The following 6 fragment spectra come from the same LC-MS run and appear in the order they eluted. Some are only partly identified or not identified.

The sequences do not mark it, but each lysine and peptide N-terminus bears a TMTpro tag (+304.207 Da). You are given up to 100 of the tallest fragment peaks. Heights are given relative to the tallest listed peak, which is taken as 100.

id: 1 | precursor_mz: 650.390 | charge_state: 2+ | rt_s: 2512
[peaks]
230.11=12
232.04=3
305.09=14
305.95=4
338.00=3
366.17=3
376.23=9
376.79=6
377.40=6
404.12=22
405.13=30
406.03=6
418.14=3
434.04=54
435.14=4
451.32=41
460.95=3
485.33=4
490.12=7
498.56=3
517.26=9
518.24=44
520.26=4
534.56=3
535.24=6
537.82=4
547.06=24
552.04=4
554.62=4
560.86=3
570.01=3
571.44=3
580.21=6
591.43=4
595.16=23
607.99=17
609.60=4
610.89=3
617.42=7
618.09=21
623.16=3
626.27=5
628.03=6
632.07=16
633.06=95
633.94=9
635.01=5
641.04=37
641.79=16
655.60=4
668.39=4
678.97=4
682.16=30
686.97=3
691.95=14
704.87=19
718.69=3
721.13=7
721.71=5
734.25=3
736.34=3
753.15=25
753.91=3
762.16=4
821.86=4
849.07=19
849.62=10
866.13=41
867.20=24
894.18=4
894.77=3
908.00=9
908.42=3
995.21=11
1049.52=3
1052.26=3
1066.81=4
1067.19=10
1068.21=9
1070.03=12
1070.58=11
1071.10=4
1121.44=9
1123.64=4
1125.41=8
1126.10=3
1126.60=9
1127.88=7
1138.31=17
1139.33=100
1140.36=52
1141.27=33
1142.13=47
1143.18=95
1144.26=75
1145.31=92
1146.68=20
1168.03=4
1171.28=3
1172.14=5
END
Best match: ELASGSK
Conf.: 0.60
Annotation: 595.16 [y3], 682.16 [y4], 753.15 [y5], 866.13 [y6], 434.04 [b1], 547.06 [b2], 618.09 [b3], 762.16 [b5], 849.07 [b6], 641.04 [prec-H2O²⁺], 435.14 [b1+i], 867.20 [y6+i]

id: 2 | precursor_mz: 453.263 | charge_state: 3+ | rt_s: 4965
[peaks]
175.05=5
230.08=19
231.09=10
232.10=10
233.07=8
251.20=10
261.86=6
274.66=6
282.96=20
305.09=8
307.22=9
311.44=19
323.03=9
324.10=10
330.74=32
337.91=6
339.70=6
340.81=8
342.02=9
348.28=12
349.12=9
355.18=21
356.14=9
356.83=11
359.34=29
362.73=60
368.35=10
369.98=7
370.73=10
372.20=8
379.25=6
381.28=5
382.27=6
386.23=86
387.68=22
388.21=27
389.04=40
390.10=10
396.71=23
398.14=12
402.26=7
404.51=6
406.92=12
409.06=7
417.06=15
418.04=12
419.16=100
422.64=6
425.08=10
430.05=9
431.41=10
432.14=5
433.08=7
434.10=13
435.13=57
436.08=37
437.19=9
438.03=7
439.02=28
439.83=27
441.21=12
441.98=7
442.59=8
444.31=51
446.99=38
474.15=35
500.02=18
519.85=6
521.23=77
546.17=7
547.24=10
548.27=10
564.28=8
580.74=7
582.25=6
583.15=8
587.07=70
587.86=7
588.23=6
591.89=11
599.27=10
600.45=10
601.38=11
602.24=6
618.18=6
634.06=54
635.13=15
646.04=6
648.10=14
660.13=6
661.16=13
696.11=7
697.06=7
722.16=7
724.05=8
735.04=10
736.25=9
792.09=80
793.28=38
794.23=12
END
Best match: SEIHIDLAR
Conf.: 0.45
Annotation: 175.05 [y1], 359.34 [y3], 474.15 [y4], 587.07 [y5], 362.73 [y6²⁺], 419.16 [y7²⁺], 521.23 [b2], 386.23 [b4²⁺]

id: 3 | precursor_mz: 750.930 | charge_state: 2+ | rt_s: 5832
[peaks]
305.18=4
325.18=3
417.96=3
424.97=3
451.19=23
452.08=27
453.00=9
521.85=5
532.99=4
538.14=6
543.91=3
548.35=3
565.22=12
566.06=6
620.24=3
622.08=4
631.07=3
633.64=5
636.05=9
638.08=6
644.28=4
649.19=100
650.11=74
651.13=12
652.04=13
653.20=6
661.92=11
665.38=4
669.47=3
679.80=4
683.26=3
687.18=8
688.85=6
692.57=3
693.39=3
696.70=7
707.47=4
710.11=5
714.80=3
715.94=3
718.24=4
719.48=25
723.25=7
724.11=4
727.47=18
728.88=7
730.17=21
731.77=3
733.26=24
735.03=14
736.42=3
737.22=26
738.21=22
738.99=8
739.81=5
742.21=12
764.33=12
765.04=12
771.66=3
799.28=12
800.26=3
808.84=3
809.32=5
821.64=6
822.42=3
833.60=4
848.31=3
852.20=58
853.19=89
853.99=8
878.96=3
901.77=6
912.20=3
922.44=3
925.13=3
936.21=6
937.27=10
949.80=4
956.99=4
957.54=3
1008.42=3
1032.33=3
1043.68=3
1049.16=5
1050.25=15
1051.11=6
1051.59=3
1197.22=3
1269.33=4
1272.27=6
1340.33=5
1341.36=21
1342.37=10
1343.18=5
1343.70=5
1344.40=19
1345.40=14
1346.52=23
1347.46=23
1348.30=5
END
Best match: FIGDDPTK
Conf.: 0.65
Annotation: 451.19 [y1], 649.19 [y3], 764.33 [y4], 452.08 [b1], 565.22 [b2], 737.22 [b4], 852.20 [b5], 1050.25 [b7], 453.00 [b1+i], 1051.11 [b7+i]

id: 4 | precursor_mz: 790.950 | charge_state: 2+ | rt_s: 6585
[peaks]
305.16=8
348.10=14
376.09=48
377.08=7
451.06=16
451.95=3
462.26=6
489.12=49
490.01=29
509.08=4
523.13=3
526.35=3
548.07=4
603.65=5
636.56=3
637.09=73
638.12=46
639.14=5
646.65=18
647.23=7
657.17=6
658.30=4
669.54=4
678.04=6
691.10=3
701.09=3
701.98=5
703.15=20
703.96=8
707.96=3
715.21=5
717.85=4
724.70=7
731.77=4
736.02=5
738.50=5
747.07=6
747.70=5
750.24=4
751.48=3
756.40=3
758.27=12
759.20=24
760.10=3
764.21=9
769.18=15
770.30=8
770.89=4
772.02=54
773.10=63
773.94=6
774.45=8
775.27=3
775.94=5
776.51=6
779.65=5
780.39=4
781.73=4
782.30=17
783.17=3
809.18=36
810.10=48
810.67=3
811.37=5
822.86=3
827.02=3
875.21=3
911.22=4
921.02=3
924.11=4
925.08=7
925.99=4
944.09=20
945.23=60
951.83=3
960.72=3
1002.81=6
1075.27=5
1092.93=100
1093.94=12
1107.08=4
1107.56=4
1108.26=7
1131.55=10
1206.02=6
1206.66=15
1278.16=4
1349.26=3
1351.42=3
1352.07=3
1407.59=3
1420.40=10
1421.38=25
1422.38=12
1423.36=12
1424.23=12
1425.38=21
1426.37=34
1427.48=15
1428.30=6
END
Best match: ALPADGDWK
Conf.: 0.30
Annotation: 451.06 [y1], 637.09 [y2], 809.18 [y4], 924.11 [y5], 376.09 [b1], 489.12 [b2], 657.17 [b4], 772.02 [b5], 944.09 [b7], 1075.27 [y7-NH3], 811.37 [b6-H2O], 348.10 [a1], 377.08 [b1+i], 451.95 [y1+i]

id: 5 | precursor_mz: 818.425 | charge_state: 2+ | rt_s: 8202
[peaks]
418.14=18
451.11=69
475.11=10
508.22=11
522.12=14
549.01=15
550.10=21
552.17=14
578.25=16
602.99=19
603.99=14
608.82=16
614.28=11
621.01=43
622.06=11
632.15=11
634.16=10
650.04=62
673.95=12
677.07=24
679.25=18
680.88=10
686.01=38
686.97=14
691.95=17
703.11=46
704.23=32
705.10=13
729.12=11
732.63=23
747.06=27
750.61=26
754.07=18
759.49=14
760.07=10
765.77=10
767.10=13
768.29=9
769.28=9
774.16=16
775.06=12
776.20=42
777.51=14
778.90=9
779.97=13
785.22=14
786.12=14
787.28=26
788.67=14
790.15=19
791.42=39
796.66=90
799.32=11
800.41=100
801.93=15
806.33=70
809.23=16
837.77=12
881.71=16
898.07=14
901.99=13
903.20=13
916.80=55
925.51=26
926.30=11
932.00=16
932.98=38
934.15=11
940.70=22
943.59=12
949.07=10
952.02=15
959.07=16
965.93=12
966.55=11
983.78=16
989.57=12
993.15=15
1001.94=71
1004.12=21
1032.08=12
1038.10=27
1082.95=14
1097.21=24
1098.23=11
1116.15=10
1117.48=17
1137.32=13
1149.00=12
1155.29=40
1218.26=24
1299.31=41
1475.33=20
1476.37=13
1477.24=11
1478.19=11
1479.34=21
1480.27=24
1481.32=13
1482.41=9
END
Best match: unknown

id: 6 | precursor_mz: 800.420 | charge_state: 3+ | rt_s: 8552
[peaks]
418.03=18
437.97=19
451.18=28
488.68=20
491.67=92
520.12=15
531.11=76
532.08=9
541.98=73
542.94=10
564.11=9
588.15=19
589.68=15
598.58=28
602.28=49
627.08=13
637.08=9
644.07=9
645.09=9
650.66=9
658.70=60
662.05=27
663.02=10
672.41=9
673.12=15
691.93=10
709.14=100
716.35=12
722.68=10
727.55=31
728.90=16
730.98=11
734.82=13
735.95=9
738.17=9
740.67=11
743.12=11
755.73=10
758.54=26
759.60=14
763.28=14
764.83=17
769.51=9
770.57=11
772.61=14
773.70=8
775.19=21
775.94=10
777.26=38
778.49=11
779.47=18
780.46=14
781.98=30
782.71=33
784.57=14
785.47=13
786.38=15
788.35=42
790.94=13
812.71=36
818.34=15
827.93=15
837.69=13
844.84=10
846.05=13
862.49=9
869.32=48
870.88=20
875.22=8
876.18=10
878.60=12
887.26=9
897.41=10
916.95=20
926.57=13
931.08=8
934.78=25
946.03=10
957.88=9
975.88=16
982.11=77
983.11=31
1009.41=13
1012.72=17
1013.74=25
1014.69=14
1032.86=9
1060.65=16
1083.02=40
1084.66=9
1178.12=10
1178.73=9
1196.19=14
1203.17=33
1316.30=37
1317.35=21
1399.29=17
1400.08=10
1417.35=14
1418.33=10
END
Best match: ILEQYQVEM(+15.99)VAIGNGTASR
Conf.: 0.45
Annotation: 662.05 [y7], 775.19 [y8], 934.78 [y17²⁺], 418.03 [b1], 531.11 [b2], 788.35 [b4], 727.55 [b9²⁺], 777.26 [b10²⁺], 812.71 [b11²⁺], 869.32 [b12²⁺], 532.08 [b2+i], 663.02 [y7+i]

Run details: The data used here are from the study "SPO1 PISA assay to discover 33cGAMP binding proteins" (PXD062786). Sample species: Bacillus phage SPO1. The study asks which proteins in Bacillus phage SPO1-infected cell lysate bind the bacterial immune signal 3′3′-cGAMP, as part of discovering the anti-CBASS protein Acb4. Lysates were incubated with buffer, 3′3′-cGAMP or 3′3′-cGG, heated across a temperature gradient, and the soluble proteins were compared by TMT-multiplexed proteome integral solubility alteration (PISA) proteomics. The proteins had been digested by trypsin. Instrument and fragmentation method: Orbitrap Eclipse, CID. Low-resolution MS/MS; allow 0.5 m/z on fragment masses.